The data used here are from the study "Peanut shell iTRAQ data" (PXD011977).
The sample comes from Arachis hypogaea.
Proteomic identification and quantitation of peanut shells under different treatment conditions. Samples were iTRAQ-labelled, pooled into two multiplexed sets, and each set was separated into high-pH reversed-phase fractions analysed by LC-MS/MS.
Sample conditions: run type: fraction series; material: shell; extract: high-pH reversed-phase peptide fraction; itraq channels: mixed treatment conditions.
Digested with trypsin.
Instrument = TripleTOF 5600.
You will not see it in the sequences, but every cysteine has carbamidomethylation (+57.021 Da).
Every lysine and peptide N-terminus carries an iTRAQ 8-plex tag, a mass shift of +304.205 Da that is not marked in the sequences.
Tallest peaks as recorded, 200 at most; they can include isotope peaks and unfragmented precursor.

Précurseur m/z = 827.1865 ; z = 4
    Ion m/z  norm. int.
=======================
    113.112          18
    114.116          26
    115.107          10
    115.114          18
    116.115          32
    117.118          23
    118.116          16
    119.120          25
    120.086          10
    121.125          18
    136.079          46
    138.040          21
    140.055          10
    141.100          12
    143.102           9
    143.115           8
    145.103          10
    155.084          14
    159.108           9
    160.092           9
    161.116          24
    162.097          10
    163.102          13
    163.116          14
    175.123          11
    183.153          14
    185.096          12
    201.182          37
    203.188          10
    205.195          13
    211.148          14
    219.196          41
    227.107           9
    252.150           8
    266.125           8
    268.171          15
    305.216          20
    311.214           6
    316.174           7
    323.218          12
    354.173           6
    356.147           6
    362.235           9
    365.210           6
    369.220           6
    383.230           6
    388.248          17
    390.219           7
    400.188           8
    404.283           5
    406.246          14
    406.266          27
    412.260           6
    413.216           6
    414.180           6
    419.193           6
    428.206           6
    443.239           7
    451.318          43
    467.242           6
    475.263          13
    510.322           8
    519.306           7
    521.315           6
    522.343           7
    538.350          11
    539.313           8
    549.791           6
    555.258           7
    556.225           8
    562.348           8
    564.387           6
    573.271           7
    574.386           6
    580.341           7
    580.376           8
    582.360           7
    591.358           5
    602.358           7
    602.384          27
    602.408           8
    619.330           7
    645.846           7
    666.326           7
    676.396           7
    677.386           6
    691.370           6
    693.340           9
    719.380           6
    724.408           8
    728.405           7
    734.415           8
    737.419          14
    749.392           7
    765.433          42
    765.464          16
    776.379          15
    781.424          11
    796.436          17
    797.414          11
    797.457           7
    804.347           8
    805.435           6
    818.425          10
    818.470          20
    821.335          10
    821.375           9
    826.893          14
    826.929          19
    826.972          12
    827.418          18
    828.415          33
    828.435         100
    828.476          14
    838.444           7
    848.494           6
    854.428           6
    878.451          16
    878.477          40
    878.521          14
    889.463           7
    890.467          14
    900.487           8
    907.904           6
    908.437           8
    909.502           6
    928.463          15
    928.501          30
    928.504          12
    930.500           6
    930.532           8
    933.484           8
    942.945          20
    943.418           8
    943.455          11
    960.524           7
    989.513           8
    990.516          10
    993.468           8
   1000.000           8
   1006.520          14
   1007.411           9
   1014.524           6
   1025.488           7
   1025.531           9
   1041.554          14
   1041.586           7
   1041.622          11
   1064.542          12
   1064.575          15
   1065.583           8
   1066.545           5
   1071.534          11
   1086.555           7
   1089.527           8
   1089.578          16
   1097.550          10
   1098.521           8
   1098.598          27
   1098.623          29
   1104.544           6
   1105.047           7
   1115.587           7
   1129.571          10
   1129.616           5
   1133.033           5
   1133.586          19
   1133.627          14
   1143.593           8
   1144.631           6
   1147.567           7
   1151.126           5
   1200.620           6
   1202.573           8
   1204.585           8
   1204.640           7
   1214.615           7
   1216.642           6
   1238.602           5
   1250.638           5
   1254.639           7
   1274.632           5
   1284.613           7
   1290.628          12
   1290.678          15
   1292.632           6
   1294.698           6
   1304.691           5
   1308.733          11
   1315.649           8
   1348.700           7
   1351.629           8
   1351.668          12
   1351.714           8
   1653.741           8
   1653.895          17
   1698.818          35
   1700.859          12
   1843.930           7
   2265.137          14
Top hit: TPVYYIGPLIADPSDQQHQPGGESK (prob. 99%)
Modified residues: only the fixed ones | Calculated mass: 3304.7189 Da | Precursor mass error: -0.6 ppm | Share of listed intensity explained: 25% | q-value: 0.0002 | Organism: Arachis hypogaea | Observed mass: 3304.717 Da | Residues the ladder does not order: P2-V3, P8-L9, A11-D12, P13-D15, G22-E23
Peaks accounted for:
* 113.112 = reporter
* 114.116 = reporter
* 115.107 = reporter
* 115.114 = reporter
* 116.115 = reporter
* 117.118 = reporter
* 118.116 = reporter
* 119.120 = reporter
* 406.266 = b1
* 451.318 = y1
* 467.242 = y10(3+)
* 521.315 = y2-NH3
* 538.350 = y2
* 574.386 = a3
* 602.384 = b3
* 724.408 = y4
* 765.433 = b4
* 781.424 = y5
* 878.477 = y6
* 928.504 = b5
* 942.945 = y15(2+)
* 943.455 = y15(2+) 13C
* 989.513 = y7-NH3
* 990.516 = y7-NH3 13C
* 1006.520 = y7
* 1041.586 = b6
* 1098.623 = b7
* 1104.544 = y18(2+)
* 1105.047 = y18(2+) 13C
* 1143.593 = y8
* 1214.615 = b19(2+)
* 1254.639 = y9-NH3
* 1308.733 = b9
* 1698.818 = y13
* 2265.137 = y19